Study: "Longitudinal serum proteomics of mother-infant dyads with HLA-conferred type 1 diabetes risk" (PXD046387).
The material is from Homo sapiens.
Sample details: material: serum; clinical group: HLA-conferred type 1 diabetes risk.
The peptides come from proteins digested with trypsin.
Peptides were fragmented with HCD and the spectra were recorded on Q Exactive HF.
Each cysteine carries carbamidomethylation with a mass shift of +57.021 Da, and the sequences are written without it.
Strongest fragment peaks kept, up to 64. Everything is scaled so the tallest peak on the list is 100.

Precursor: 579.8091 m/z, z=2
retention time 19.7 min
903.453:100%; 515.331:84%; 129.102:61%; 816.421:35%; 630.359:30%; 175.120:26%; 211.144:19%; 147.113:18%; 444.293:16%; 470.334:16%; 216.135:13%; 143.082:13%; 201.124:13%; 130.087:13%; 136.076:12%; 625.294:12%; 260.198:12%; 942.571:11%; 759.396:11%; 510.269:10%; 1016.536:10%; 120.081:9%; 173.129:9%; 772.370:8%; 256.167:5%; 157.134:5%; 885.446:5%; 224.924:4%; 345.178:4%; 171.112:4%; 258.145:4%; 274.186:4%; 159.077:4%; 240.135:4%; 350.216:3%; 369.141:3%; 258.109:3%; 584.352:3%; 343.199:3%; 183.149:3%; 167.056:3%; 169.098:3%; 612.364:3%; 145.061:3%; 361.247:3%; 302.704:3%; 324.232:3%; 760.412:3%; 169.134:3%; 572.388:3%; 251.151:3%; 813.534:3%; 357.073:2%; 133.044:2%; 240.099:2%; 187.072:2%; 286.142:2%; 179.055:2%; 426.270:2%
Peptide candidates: {"AAISGEN[Deamidated]AGLVR": "99%"}
PTMs: deamidation on N7
Share of listed intensity explained: 57%
Protein's organism: Homo sapiens
Observed mass: 1157.604 Da
Order not shown by the fragments: G9-L10
Ions assigned: 143.082 -> b2, 145.061 -> internal SG, 159.077 -> internal GE-CO, 171.112 -> internal GL, 173.129 -> internal IS-CO, 175.120 -> y1, 187.072 -> internal GE, 201.124 -> internal IS, 240.135 -> internal ISG-H2O, 256.167 -> b3, 258.145 -> internal ISG, 274.186 -> y2, 343.199 -> b4, 444.293 -> y4, 515.331 -> y5, 630.359 -> y6, 759.396 -> y7, 816.421 -> y8, 885.446 -> b10, 903.453 -> y9, 1016.536 -> y10